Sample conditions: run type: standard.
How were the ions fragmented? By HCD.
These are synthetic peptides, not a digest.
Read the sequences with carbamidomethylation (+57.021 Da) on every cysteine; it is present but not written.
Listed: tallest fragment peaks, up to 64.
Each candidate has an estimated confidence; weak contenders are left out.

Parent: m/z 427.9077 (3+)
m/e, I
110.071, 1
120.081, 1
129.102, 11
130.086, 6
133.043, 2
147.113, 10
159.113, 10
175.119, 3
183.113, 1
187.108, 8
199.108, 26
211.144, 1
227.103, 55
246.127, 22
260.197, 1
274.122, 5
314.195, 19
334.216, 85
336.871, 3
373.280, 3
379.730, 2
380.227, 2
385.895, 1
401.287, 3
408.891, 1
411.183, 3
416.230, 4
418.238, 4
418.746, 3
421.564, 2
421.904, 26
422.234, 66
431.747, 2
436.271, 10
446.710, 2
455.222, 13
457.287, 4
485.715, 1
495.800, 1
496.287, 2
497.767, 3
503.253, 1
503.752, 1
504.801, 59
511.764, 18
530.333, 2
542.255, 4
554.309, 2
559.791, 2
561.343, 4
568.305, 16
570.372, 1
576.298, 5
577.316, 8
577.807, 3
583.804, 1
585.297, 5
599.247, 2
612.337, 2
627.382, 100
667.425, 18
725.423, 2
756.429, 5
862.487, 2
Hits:
  CIHLNRDILK (firm)
Mods: only the fixed ones | Precursor error: -0.8 ppm | Backbone bonds with an ion: 7 of 9 | Precursor neutral mass: 1280.701 Da | Residues the ladder does not order: N5-D7
Fragment assignments:
- immonium H, 110.071
- y(1)-H2O+, 129.102
- y(1)-NH3+, 130.086
- a(1)+, 133.043
- y(1)+, 147.113
- a(2)+, 246.127
- y(2)+, 260.197
- b(2)+, 274.122
- y(5)-NH3++, 314.195
- y(8)+++, 336.871
- y(3)+, 373.280
- y(6)++, 379.730
- b(3)+, 411.183
- precursor-H2O+++, 421.904
- precursor-NH3+++, 422.234
- y(7)++, 436.271
- b(7)-NH3++, 446.710
- b(7)++, 455.222
- y(8)-H2O++, 495.800
- y(8)-NH3++, 496.287
- b(8)-NH3++, 503.253
- b(8)-NH3++ 13C, 503.752
- y(8)++, 504.801
- b(8)++, 511.764
- b(9)-NH3++, 559.791
- y(9)++, 561.343
- b(9)++, 568.305
- y(5)-NH3+, 627.382